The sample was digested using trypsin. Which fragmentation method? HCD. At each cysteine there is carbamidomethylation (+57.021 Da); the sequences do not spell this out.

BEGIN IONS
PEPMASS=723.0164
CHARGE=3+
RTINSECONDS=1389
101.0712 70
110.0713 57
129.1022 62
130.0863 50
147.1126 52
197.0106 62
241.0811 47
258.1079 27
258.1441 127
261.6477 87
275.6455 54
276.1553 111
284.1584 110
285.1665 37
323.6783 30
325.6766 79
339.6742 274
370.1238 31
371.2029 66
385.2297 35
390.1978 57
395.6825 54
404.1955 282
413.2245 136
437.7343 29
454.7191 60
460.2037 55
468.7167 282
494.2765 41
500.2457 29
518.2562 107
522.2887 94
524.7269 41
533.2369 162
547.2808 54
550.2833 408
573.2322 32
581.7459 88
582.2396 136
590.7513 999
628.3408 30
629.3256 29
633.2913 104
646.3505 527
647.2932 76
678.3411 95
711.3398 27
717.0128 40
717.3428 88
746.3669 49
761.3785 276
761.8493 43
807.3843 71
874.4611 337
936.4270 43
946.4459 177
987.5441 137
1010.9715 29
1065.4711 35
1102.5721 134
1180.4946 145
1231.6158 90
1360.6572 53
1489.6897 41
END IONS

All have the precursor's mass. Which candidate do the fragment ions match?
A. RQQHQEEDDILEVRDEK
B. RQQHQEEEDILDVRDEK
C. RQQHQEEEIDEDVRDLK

Final answer: B, RQQHQEEEDILDVRDEK.

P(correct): 99%
Ion assignments: 590.7513 = b9^2, 646.3505 = y5, 550.2833 = b4, 874.4611 = y7, 404.1955 = b6^2, 468.7167 = b7^2, 761.3785 = y6, 339.6742 = b5^2, 946.4459 = b15^2, 533.2369 = b8^2, 1180.4946 = b9, 987.5441 = y8, 582.2396 = b9-NH3^2, 413.2245 = b3, 1102.5721 = y9, 258.1441 = y2-H2O, 276.1553 = y2, 678.3411 = b5, 522.2887 = a4, 1231.6158 = y10, 717.3428 = parent-NH3^3, 581.7459 = b9-H2O^2, 647.2932 = b10^2, 807.3843 = b6, 101.0712 = immonium Q, 371.2029 = DVR internal, 129.1022 = y1-H2O, 110.0713 = immonium H, 460.2037 = b7-NH3^2, 547.2808 = y4, 395.6825 = b6-NH3^2, 275.6455 = b4^2, 1360.6572 = y11, 147.1126 = y1, 130.0863 = y1-NH3, 936.4270 = b7, 1489.6897 = y12, 494.2765 = y8^2, 524.7269 = b8-NH3^2, 717.0128 = parent-H2O^3, 285.1665 = b2, 1065.4711 = b8, 385.2297 = a3, 323.6783 = y5^2, 628.3408 = y5-H2O, 500.2457 = VRDE internal, 629.3256 = y5-NH3, 437.7343 = y7^2, 1010.9715 = b16^2, 258.1079 = QE internal